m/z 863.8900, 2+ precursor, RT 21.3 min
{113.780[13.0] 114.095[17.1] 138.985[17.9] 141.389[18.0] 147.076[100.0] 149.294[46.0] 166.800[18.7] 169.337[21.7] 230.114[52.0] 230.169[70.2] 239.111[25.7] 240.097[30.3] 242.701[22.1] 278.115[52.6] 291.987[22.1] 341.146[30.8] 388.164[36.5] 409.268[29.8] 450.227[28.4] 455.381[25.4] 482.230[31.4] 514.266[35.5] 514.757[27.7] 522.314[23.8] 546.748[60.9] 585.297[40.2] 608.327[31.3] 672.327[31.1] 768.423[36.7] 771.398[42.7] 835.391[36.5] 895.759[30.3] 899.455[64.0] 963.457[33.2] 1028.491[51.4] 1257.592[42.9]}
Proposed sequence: [TMT6plex]-M[Oxidation]HASYQETQQMQ, very high
Mods: a TMT 6/10/11-plex tag on the N-terminus and oxidation on M1; Chemical formula: C68[13C]4H112N19[15N]O25S2; Calculated mass: 1725.7653 Da; Precursor mass error: +0.1 ppm; Bond coverage: 8 of 11; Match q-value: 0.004; Protein match: Kinectin (Ktn1, Q61595); Organism: Mus musculus; Neutral mass: 1725.765 Da; Peptide ends: one end was not made by the enzyme
Fragment matches: y1 at 147.076, intact tag at 230.169, b6-CH4SO at 899.455, b7^2+ at 546.748, y2 at 278.115, b7-CH4SO at 1028.491, b9-CH4SO at 1257.592, b5-CH4SO at 771.398, b3 at 585.297, b5 at 835.391, y3-H2O at 388.164, b2 at 514.266, b6 at 963.457, b6^2+ at 482.230, b4-CH4SO at 608.327, b4 at 672.327

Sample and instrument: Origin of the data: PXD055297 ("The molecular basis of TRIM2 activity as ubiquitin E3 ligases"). The study covers Homo sapiens and Mus musculus. Conditions of this sample: method: TMT isobaric labelling, high pH reversed-phase fractionation, nanoLC-MS/MS DDA; fraction: fraction 7. Digestion of the proteins employed trypsin. Fragmentation method: HCD.